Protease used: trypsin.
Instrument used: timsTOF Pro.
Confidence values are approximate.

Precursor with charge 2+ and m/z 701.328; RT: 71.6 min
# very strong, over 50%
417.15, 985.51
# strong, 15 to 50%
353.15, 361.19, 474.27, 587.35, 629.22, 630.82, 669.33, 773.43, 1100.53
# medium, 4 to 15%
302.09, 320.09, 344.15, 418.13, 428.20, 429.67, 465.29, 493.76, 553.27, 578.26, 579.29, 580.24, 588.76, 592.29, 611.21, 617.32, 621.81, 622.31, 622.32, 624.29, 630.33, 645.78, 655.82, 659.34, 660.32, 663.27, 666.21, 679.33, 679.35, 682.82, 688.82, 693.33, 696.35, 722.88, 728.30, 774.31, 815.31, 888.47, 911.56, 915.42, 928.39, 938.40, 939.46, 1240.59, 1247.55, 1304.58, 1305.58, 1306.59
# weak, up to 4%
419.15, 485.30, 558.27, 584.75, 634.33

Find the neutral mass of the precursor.
The m/z less the proton mass (1.00728), all multiplied by 2, is 1400.641 Da.

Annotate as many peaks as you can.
{"985.51": "y8", "417.15": "b4", "669.33": "precursor-CH4SO++", "353.15": "b4-CH4SO", "773.43": "y6", "587.35": "y5", "1100.53": "y9", "361.19": "y3", "474.27": "y4", "629.22": "b6", "1240.59": "y11-CH4SO", "320.09": "int(GM[+15.9949]D)", "344.15": "y3-NH3", "624.29": "y10++", "1306.59": "y11 2nd isotope", "1247.55": "y10", "1305.58": "y11 isotope", "888.47": "y7", "1304.58": "y11", "815.31": "b7", "611.21": "b6-H2O", "592.29": "y10-CH4SO++", "928.39": "b8"}

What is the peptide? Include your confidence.
PGM[+15.9949]DPDWLIGER
Conf.: 0.90
Competing matches: P[+15.9949]GMDPDWLIGER (0.05)

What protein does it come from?
Endophilin-B2 (SH3GLB2, Q9NR46), residues 368 to 379.